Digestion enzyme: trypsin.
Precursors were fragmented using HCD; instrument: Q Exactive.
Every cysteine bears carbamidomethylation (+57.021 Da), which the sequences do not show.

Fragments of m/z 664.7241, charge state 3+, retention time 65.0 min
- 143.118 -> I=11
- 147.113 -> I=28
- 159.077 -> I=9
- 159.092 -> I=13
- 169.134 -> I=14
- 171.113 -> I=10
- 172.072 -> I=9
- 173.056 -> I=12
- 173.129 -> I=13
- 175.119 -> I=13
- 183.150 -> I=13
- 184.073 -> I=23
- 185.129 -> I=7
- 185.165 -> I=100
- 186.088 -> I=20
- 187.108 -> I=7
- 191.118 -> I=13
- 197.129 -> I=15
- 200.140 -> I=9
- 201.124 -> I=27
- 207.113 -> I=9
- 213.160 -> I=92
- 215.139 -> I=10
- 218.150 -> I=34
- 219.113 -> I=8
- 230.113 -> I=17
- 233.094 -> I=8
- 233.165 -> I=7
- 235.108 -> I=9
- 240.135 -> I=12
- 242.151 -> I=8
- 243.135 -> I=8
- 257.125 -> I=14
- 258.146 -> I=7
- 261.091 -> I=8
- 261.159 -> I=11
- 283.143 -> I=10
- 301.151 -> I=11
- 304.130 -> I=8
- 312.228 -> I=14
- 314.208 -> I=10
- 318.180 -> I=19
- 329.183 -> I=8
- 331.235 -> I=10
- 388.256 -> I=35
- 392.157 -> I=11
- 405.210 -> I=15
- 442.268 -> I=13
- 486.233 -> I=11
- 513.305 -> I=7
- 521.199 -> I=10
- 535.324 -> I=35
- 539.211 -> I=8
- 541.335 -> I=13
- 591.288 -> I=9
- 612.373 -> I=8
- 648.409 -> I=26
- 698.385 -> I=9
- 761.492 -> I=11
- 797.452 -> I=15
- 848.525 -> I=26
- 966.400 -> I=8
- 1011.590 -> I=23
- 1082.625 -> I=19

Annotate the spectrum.
185.165 a2 | 213.160 b2 | 535.324 y5 | 388.256 y4 | 218.150 y2 | 147.113 y1 | 201.124 y2-NH3 | 848.525 y8 | 648.409 y6 | 1011.590 y9 | 186.088 int. GQ | 1082.625 y10 | 318.180 int. LFG | 230.113 int. TGA | 797.452 b9 | 257.125 int. AGQ | 312.228 b3 | 541.335 b6 | 240.135 int. VTG-H2O | 301.151 int. TGAA | 761.492 y7 | 143.118 int. GI-CO | 261.159 int. LF | 171.113 int. GI | 314.208 y3-NH3 | 331.235 y3 | 207.113 int. AY-CO | 159.077 int. TG | 200.140 y2-H2O | 235.108 int. AY | 329.183 int. VTGA | 612.373 b7 | 242.151 int. QI | 233.165 int. LF-CO | 258.146 int. VTG | 185.129 int. IA

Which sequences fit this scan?
VLVTGAAGQIAYSLLFGIAK
Confidence: 99%

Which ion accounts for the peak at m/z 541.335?
The ion observed at m/z 541.335 is b6. It represents the first 6 residues (VLVTGA), charge 1+.

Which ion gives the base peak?
The annotation at m/z 185.165 is a2, which stands for the first 2 residues (VL), charge 1+, minus CO.

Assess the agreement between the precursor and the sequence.
The theoretical m/z is 664.7225, which gives an error of +2.5 ppm.

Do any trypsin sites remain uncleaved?
None present.